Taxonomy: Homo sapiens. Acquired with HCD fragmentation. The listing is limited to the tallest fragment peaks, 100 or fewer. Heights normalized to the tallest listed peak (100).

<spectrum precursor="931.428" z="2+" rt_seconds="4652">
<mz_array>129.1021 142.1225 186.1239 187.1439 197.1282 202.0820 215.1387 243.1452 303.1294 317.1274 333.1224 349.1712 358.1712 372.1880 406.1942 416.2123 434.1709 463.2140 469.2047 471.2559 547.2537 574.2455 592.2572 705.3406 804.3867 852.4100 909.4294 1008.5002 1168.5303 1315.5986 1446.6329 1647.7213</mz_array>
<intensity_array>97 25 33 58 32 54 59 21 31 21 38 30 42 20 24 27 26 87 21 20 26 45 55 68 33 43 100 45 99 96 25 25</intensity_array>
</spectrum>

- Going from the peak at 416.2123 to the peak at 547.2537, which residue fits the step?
  The spacing of 131.0414 matches methionine (M), whose residue mass is 131.0405.

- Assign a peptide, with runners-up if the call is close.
  ITNSMFC(cam)VGFLEGGKDS [almost certain, 99%]

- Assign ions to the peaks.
  186.1239 = int. GK; 187.1439 = a2; 197.1282 = b2-H2O; 202.0820 = int. NS; 215.1387 = b2; 243.1452 = int. GGK; 303.1294 = int. TNS; 317.1274 = int. C(cam)VG; 333.1224 = int. NSM; 349.1712 = y3; 358.1712 = int. GGKD; 372.1880 = int. EGGK; 406.1942 = y4; 416.2123 = b4; 434.1709 = int. TNSM; 463.2140 = y5; 547.2537 = b5; 574.2455 = y6-H2O; 592.2572 = y6; 705.3406 = y7; 852.4100 = y8; 909.4294 = y9; 1008.5002 = y10; 1168.5303 = y11; 1315.5986 = y12; 1446.6329 = y13; 1647.7213 = y15

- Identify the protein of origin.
  Trypsin-3 (PRSS3, P35030), residues 236 to 252.

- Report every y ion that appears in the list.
  y3, y4, y5, y6, y7, y8, y9, y10, y11, y12, y13 and y15.